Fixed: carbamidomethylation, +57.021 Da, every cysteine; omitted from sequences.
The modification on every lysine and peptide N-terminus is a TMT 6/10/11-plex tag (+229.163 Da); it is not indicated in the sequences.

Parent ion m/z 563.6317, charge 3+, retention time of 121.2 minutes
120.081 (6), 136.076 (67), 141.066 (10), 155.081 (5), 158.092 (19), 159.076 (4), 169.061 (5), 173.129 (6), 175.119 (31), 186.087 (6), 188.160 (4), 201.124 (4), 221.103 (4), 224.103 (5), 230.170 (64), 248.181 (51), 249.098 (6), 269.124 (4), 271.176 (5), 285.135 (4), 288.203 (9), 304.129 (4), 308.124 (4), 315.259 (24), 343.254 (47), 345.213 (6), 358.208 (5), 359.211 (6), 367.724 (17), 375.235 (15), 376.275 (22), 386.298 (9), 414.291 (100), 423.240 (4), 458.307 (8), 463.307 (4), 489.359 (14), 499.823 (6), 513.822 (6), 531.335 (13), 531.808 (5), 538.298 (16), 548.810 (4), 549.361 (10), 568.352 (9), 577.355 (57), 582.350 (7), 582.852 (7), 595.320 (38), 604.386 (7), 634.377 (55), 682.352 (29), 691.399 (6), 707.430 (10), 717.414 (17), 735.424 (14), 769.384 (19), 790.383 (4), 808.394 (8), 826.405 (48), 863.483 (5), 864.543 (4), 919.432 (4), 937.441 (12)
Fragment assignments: 136.076: Imm-Y, 141.066: GT-H2O internal, 158.092: y1-NH3, 159.076: GT internal, 173.129: SL-CO internal, 175.119: y1, 186.087: QG internal, 201.124: SL internal, 230.170: tag ion, 271.176: y2-NH3, 288.203: y2, 308.124: SGY internal, 315.259: a1, 343.254: b1, 358.208: y3-NH3, 375.235: y3, 386.298: a2, 414.291: b2, 538.298: y4, 549.361: a3, 577.355: b3, 595.320: y5, 634.377: b4, 682.352: y6, 707.430: a5, 717.414: b5-H2O, 735.424: b5, 769.384: y7, 808.394: y8-H2O, 826.405: y8, 863.483: b6, 937.441: y9-NH3
Best hit: IAYGTQGSSGYSLR 99%
Molecular formula: C71[13C]4H118N19[15N]O24; Calculated monoisotopic mass: 1687.8732 Da; Protein's organism: Homo sapiens

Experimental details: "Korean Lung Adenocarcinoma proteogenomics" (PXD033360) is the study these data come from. Source species: Homo sapiens. Conditions of this sample: material: lung tissue; clinical group: never-smoker lung adenocarcinoma without EGFR or ALK alteration; extract: tryptic peptides, high-pH reversed-phase fraction, global proteome; fraction: 4. Protease for the digest: trypsin. Fragmentation: HCD; instrument: Q Exactive.